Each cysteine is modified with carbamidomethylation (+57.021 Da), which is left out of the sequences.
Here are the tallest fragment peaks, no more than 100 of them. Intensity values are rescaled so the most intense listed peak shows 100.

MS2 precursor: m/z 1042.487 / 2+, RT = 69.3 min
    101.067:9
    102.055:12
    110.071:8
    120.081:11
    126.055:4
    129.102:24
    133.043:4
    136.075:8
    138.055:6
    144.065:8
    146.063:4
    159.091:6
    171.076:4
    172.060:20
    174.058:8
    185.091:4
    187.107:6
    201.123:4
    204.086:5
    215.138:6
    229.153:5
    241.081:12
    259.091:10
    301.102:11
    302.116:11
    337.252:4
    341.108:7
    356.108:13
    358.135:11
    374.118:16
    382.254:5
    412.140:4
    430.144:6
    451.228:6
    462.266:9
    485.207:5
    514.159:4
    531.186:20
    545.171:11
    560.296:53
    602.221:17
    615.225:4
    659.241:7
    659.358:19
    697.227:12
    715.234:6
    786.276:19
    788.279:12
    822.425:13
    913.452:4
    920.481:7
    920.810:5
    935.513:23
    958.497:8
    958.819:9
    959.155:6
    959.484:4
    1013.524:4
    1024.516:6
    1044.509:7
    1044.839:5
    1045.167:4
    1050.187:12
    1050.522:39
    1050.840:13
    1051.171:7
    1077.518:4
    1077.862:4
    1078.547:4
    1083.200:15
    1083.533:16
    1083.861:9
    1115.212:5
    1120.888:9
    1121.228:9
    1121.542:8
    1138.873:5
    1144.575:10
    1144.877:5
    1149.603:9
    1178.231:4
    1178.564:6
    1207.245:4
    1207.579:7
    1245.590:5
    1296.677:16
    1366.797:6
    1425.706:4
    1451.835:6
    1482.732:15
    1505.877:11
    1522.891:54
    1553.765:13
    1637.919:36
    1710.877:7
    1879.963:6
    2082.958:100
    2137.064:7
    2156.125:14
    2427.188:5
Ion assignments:
560.296 → y4
659.358 → y5 +V
822.425 → y6 +Y
935.513 → y7 +L
1050.522 → y8 +D
1149.603 → y9 +V
1296.677 → y10 +F
1425.706 → y11 +E
1482.732 → y12 +G
1553.765 → y13 +A
174.058 → b1 +[Acetyl]-M
302.116 → b2 +Q
531.186 → b4 +ND
602.221 → b5 +A
659.241 → b6 +G
788.279 → b7 +E
514.159 → b4-NH3
146.063 → a1
358.135 → internal-QND
382.254 → internal-PRK
102.055 → E immonium
120.081 → F immonium
133.043 → C(cam) immonium
136.075 → Y immonium
Potential peptides: {"[Acetyl]-MQNDAGEFVDLYVPRKC": "high"}
PTMs: acetylation on the N-terminus
Formula: C90H138N24O29S2
Explained intensity: 31%
Backbone bonds with an ion: 12 of 16
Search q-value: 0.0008
Observed mass: 2082.959 Da
Stretches of unproven order: N3-D4, P14-C17

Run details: The sample was sourced from Mus musculus. No protease digestion was performed before the peptides were measured. The instrument used was Q Exactive.